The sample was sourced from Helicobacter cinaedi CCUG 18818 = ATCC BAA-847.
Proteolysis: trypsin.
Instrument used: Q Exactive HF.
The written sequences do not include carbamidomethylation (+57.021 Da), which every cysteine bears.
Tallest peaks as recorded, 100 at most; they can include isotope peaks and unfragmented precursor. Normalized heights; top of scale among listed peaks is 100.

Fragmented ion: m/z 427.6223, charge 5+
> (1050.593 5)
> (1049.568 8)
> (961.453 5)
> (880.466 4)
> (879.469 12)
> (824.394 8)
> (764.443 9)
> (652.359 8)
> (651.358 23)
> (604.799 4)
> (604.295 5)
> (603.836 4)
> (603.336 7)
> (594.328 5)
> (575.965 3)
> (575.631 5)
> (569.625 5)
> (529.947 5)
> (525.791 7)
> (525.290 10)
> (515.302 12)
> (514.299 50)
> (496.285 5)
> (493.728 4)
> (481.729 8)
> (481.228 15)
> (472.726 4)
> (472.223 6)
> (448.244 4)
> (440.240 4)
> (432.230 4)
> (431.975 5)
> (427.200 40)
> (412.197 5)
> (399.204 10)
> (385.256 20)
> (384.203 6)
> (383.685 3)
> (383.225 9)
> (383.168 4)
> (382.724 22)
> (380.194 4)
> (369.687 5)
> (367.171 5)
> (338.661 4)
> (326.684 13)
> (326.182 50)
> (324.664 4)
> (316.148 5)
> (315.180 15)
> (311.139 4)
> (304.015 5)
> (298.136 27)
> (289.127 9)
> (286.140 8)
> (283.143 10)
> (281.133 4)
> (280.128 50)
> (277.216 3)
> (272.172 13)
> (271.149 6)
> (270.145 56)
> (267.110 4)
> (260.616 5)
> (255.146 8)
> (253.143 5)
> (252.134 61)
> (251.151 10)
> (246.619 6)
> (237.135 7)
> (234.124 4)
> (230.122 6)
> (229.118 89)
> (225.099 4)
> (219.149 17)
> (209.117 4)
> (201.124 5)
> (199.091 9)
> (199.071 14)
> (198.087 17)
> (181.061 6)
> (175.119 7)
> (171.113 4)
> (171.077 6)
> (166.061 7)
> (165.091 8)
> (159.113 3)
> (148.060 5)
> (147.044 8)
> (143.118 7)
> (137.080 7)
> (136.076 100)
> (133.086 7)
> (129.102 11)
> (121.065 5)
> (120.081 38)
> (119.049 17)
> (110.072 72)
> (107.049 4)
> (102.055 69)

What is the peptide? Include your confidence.
YFVHSTGHGVGLDIHELPR (0.99)

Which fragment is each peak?
- Y immonium, 136.076
- H immonium, 110.072
- E immonium, 102.055
- y4, 514.299
- y5(2+), 326.182
- F immonium, 120.081
- y5, 651.358
- y6(2+), 382.724
- y3, 385.256
- y2, 272.172
- y5(2+) isotope, 326.684
- y4 isotope, 515.302
- y7, 879.469
- y9(2+), 525.290
- a2, 283.143
- y6(2+) isotope, 383.225
- y6, 764.443
- y5 isotope, 652.359
- y9, 1049.568
- y2-NH3, 255.146
- internal-GLD, 286.140
- y9(2+) isotope, 525.791
- y11(2+), 603.336
- Y immonium isotope, 137.080
- y1, 175.119
- internal-FVH, 384.203
- y16(3+), 575.631
- y4-H2O, 496.285
- y11-H2O(2+), 594.328
- y15(3+), 529.947
- internal-HSTG, 383.168
- y11(2+) isotope, 603.836
- y12(3+), 448.244
- y7 isotope, 880.466
- y7(2+), 440.240
- b2, 311.139
- internal-IHE, 380.194
- b9(2+), 493.728
- y16(3+) isotope, 575.965

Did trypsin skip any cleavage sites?
No missed sites.

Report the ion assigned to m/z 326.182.
Peak at m/z 326.182, assigned y5(2+): the last 5 residues (HELPR), charge 2+.

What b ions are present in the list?
b2 and b9.